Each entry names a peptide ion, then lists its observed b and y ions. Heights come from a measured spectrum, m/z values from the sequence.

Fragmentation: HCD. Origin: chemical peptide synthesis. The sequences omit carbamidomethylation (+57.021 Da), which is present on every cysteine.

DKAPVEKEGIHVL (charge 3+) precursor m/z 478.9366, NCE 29
132.1019 12 y1
231.1703 29 y2
244.1292 32 b2
315.1663 36 b3
368.2292 15 y3
398.2398 8 y7^2
412.2191 7 b4
449.2375 5 b8^2
462.7611 3 y8^2
511.2875 15 b5
512.2953 7 y9^2
534.2902 20 b10^2
538.3348 15 y5
560.8217 84 y10^2
596.3402 100 y11^2
602.8196 81 b11^2
640.3301 12 b6
652.3539 6 b12^2
667.3774 23 y6
795.4723 11 y7
924.5149 10 y8
1023.5833 3 y9

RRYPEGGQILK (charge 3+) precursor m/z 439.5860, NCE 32
147.1128 14 y1
260.1969 5 y2
351.6877 4 b5^2
408.7092 9 b7^2
472.7385 100 b8^2
529.2805 31 b9^2
585.8226 8 b10^2
615.3824 2 y6
944.4697 4 b8

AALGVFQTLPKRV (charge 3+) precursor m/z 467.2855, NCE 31
143.0815 25 b2
256.1656 4 b3
274.1874 4 y2
313.1870 5 b4
412.2554 9 b5
421.2664 12 y7^2
494.8005 56 y8^2
499.3351 53 y4
544.3348 18 y9^2
563.8346 6 b11^2
572.8455 100 y10^2
612.4191 19 y5
629.3875 38 y11^2
664.9061 5 y12^2
713.4669 37 y6
841.5254 18 y7
988.5938 14 y8